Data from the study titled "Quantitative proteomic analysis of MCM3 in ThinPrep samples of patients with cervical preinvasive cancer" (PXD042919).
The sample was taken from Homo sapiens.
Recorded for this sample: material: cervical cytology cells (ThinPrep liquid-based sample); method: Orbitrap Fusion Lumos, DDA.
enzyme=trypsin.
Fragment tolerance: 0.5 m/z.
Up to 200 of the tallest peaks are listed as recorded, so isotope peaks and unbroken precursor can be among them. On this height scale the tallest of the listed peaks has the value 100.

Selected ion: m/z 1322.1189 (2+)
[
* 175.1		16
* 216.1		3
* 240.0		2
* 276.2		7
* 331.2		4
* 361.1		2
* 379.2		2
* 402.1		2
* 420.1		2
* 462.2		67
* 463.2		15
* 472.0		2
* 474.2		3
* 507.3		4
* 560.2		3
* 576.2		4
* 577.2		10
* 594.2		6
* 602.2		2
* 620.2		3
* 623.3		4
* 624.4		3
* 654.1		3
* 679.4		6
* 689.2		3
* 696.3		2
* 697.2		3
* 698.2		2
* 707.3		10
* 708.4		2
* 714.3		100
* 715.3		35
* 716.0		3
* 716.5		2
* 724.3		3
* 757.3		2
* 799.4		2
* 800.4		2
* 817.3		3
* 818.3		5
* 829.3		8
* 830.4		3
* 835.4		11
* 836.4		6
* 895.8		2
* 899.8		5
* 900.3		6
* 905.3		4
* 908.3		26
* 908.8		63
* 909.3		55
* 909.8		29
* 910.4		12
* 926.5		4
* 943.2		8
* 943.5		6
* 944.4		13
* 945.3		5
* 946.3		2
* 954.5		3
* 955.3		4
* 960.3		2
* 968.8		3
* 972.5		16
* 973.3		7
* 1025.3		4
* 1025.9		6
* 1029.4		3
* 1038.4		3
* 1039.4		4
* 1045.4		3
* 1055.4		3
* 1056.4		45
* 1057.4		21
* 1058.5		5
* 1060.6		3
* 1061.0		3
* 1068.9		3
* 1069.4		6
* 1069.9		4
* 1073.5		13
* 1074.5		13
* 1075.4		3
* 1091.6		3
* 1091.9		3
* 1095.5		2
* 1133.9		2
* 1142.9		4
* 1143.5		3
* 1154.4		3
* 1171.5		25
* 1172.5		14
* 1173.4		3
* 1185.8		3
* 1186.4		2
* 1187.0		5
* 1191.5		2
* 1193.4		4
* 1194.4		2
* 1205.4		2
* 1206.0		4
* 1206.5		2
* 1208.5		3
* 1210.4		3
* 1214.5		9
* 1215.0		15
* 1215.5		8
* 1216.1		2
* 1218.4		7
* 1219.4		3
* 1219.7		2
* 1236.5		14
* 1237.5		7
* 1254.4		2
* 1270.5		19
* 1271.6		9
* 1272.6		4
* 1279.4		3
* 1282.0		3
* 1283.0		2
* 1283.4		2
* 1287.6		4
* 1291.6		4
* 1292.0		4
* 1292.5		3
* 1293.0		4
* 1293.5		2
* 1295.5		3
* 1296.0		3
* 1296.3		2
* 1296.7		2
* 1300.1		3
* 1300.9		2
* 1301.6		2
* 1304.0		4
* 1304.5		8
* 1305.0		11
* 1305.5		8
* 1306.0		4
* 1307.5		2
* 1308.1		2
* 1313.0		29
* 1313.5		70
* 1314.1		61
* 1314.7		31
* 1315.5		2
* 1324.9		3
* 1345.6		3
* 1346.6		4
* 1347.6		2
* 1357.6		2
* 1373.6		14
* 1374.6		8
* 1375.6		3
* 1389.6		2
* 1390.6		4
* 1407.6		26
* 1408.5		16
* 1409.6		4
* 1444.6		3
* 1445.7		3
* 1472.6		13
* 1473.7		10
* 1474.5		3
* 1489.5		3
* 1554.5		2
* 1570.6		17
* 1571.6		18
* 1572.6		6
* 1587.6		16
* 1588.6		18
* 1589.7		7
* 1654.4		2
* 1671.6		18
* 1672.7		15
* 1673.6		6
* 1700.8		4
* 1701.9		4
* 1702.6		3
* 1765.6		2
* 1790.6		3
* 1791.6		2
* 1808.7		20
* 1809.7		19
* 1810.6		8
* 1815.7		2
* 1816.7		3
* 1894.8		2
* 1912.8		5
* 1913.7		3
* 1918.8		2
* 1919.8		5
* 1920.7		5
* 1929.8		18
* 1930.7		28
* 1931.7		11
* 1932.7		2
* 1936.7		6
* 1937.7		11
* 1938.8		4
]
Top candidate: SKGSFSIQHTYHVDINDHDWTR (secure)
Theoretical neutral mass: 2642.2262 Da
Intensity explained: 58%
Bond coverage: 17 of 21
Protein match: Semenogelin-2 (SEMG2, Q02383)
Protein's organism: Homo sapiens
Neutral mass: 2642.223 Da
Fragment annotation: 175.1: y1; 216.1: b2; 276.2: y2; 462.2: y3; 463.2: y3 13C; 507.3: b5; 560.2: y4-NH3; 576.2: b6-H2O; 577.2: y4 or b6-NH3; 594.2: b6; 679.4: a7; 689.2: b7-H2O; 696.3: y5-H2O; 697.2: y5-NH3; 707.3: b7; 708.4: b7 13C; 714.3: y5; 715.3: y5 13C; 817.3: b8-H2O; 818.3: b8-NH3; 829.3: y6; 830.4: y6 13C; 835.4: b8; 944.4: a9; 954.5: b9-H2O; 955.3: b9-NH3; 972.5: b9; 973.3: b9 13C; 1038.4: y8-H2O; 1039.4: y8-NH3; 1045.4: a10; 1055.4: b10-H2O; 1056.4: y8; 1057.4: y8 13C; 1073.5: b10; 1154.4: y9-NH3; 1171.5: y9; 1172.5: y9 13C; 1215.0: y20++; 1218.4: b11-H2O; 1219.4: b11-H2O 13C; 1236.5: b11; 1237.5: b11 13C; 1270.5: y10; 1271.6: y10 13C; 1313.5: precursor-H2O++; 1314.1: precursor-NH3++; 1373.6: b12; 1374.6: b12 13C; 1389.6: y11-H2O; 1407.6: y11; 1408.5: y11 13C; 1472.6: b13; 1473.7: b13 13C; 1570.6: y12; 1571.6: y12 13C; 1587.6: b14; 1588.6: b14 13C; 1671.6: y13; 1672.7: y13 13C; 1700.8: b15; 1701.9: b15 13C; 1808.7: y14; 1809.7: y14 13C; 1912.8: b17-NH3; 1913.7: b17-NH3 13C; 1918.8: y15-H2O; 1919.8: y15-NH3; 1920.7: y15-NH3 13C; 1929.8: b17; 1936.7: y15